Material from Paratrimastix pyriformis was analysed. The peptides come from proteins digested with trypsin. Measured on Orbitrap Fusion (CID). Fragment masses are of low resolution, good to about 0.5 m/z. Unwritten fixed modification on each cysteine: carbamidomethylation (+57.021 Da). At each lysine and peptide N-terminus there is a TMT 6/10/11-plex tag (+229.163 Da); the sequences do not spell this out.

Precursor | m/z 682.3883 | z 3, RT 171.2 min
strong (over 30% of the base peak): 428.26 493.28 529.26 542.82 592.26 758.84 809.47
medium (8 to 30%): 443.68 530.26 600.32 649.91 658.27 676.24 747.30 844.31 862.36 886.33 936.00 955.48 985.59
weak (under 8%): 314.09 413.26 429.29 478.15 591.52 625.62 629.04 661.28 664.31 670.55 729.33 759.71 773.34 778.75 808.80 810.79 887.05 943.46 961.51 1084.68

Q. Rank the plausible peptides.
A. ESDLVIVVVDAFTPGVR
Reliability: confident

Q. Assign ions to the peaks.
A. y(4) = 428.26, y(5) = 529.26, y(6) = 676.24, y(7) = 747.30, y(8) = 862.36, y(9) = 961.51, b(5) = 773.34, b(6)^2 = 443.68, b(7) = 985.59, b(7)^2 = 493.28, b(8) = 1084.68, b(8)^2 = 542.82, b(9)^2 = 592.26, b(10)^2 = 649.91, b(12)^2 = 758.84, b(13)^2 = 809.47, b(16)^2 = 936.00, y(3)-NH3 = 314.09, y(6)-H2O = 658.27, y(7)-H2O = 729.33, y(9)-H2O = 943.46, y(16)^2 or y(8)-H2O = 844.31, b(6) or b(15)^2 = 886.33, y(4) 13C = 429.29, y(5) 13C = 530.26

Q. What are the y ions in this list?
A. y4, y5, y6, y7, y8 and y9.